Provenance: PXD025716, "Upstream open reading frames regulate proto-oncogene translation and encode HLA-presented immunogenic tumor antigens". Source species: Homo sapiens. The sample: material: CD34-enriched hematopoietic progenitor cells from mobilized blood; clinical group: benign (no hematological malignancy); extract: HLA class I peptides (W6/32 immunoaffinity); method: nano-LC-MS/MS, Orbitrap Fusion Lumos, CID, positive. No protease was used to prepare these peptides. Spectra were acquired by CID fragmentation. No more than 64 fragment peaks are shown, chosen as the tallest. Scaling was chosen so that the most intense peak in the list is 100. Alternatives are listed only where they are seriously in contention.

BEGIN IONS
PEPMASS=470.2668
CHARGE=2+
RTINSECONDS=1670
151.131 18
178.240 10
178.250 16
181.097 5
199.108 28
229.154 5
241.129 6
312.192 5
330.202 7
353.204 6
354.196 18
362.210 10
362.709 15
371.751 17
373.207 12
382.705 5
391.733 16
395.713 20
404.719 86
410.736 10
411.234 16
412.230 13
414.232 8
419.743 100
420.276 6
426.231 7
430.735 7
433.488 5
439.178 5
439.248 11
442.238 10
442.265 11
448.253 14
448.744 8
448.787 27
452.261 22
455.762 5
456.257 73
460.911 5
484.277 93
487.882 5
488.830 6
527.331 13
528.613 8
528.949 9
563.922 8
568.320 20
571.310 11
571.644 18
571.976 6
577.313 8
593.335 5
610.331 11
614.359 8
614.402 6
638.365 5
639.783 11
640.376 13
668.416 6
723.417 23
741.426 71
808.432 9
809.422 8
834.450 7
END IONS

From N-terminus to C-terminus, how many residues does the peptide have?
9 amino acid residues.

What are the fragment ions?
y(2) +PL (229.154); y(3) +T (330.202); y(7) (741.426); y(8)(2+) +P (419.743); b(2) +TP (199.108); b(4) +RP (452.261); b(6) +TG (610.331); b(8) +TP (808.432); b(8)(2+) (404.719); y(3)-H2O (312.192); y(7)-H2O (723.417); y(7)-H2O(2+) (362.210); y(8)-H2O(2+) (410.736); y(8)-NH3(2+) (411.234); b(2)-H2O (181.097); b(8)-H2O(2+) (395.713); RPTG internal (412.230)

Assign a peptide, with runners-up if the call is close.
TPRPTGTPL
P(correct): 0.95

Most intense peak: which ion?
m/z: 419.743 | Ion: y(8)(2+) | Description: the last 8 residues (PRPTGTPL), charge 2+

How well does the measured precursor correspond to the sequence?
The error is +0.5 ppm, given a calculated m/z of 470.2665.